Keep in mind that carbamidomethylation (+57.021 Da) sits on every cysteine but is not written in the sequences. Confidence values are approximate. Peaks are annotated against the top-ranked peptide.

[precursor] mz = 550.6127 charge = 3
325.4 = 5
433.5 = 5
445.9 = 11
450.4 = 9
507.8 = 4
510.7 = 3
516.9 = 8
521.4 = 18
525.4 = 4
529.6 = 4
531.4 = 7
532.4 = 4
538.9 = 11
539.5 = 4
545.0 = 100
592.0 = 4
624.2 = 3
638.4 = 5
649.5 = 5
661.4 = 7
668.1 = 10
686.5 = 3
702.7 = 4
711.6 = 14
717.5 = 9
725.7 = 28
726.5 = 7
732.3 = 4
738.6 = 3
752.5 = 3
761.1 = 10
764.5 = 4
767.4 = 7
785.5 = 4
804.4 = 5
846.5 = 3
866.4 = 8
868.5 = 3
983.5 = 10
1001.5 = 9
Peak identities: 325.4 y5++, 445.9 y11+++, 450.4 y3, 521.4 y4, 525.4 b5-H2O, 545.0 precursor-H2O+++, 638.4 b6-H2O, 649.5 y5, 668.1 y11++, 725.7 y12++, 738.6 b13++, 761.1 y13++, 764.5 y6, 767.4 b7-H2O, 785.5 b7, 868.5 b8-H2O, 983.5 b9-H2O, 1001.5 b9
Sequences that fit: {"EADARIETDKAFQR": "confident"}
PTMs: none | Monoisotopic mass: 1648.8169 Da | Matched intensity: 66% | Residues whose order the peaks leave open: A4-E7, F12-Q13

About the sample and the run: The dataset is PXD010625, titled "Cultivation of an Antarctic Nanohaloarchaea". Digestion enzyme: trypsin. MS used: Orbitrap Fusion Lumos. Fragment m/z values are accurate only to about 0.5.